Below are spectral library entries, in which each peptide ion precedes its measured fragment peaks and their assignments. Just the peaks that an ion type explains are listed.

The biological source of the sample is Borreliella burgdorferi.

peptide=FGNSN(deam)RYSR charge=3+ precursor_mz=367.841
112.088=6 <Imm-R-NH3>
120.082=100 <Imm-F>
136.077=10 <Imm-Y>
158.094=4 <y1-NH3>
175.120=20 <y1>
177.104=4 <a2>
291.164=12 <y4++>
348.678=9 <y5++>
392.195=4 <y6++>
425.218=8 <y3>
468.722=3 <y8-H2O++>
469.217=6 <y8-NH3++>
477.727=37 <y8++>
564.294=4 <y4-NH3>
679.324=4 <y5-NH3>
766.356=5 <y6-NH3>
Estimated confidence: 99%

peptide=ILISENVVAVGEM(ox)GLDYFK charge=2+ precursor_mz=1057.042
120.081=82 <Imm-F>
129.102=93 <y1-H2O>
136.076=59 <Imm-Y>
147.113=37 <y1>
199.180=81 <a2>
227.176=100 <b2>
457.246=51 <y3>
572.273=58 <y4>
742.372=32 <y6>
769.451=32 <b7>
825.417=31 <y7-CH4SO>
1011.480=95 <y9-CH4SO>
1075.477=85 <y9>
1174.544=54 <y10>
1181.587=63 <y11-CH4SO>
1245.583=70 <y11>
1280.648=69 <y12-CH4SO>
1344.654=77 <y12>
1493.757=26 <y14-CH4SO>
Estimated confidence: 90%

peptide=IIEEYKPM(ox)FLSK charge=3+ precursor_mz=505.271
120.081=82 <Imm-F>
129.102=100 <y1-H2O>
130.086=13 <y1-NH3>
136.076=25 <Imm-Y>
147.113=19 <y1>
199.181=82 <a2>
215.139=15 <internal IE-CO>
216.135=9 <y2-H2O>
227.176=15 <b2>
231.098=14 <internal EE-CO>
234.145=28 <y2>
241.082=10 <internal EE-H2O>
243.134=16 <internal IE>
245.096=9 <internal PM(ox)>
259.093=23 <internal EE>
292.166=19 <internal YK>
347.230=7 <y3>
372.177=7 <internal IEE>
392.165=12 <internal PM(ox)F>
494.298=11 <y4>
515.277=6 <y8++>
570.792=7 <y9-H2O++>
571.294=7 <y9-H2O++ isotope>
592.281=5 <internal PM(ox)FLS>
612.321=12 <y10-CH4SO++>
635.314=16 <y10-H2O++>
644.319=18 <y10++>
668.861=5 <y11-CH4SO++>
674.389=64 <y6-CH4SO>
700.863=8 <y11++>
720.377=7 <y6-H2O>
738.387=75 <y6>
802.484=12 <y7-CH4SO>
848.465=16 <y7-H2O>
866.481=12 <y7>
965.547=9 <y8-CH4SO>
1029.545=11 <y8>
1158.587=6 <y9>
Estimated confidence: 99%

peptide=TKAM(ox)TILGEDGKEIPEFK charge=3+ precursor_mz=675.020
120.081=15 <Imm-F>
129.102=100 <y1-H2O>
130.086=9 <y1-NH3>
147.113=16 <y1>
186.124=6 <internal GK>
187.144=5 <internal TI-CO>
199.108=4 <internal PE-CO>
212.140=6 <b2-H2O>
215.139=6 <internal TI>
219.080=7 <internal AM(ox)>
227.103=10 <internal PE>
230.150=17 <b2>
258.145=4 <internal KE>
276.171=5 <y2-H2O>
283.177=4 <b3-H2O>
294.182=37 <y2>
301.188=6 <b3>
302.118=5 <internal AM(ox)T-H2O>
320.128=8 <internal AM(ox)T>
374.171=5 <internal PEF>
405.215=4 <y3-H2O>
474.265=6 <y8++>
520.278=52 <y4>
558.275=5 <b11-H2O++>
624.810=6 <y11++>
633.362=11 <y5>
662.356=9 <b6>
681.353=6 <y12++>
695.849=5 <b13++>
737.894=4 <y13++>
738.395=5 <y13++ isotope>
762.405=15 <y6>
788.418=5 <y14++>
865.453=7 <y16-CH4SO++>
865.954=12 <y16-CH4SO++ isotope>
888.453=4 <y16-H2O++>
897.456=6 <y16++>
897.956=8 <y16++ isotope>
947.521=8 <y8>
1062.548=9 <y9>
1076.530=4 <b10>
1191.592=5 <y10>
1248.612=23 <y11>
1361.696=14 <y12>
Estimated confidence: 99%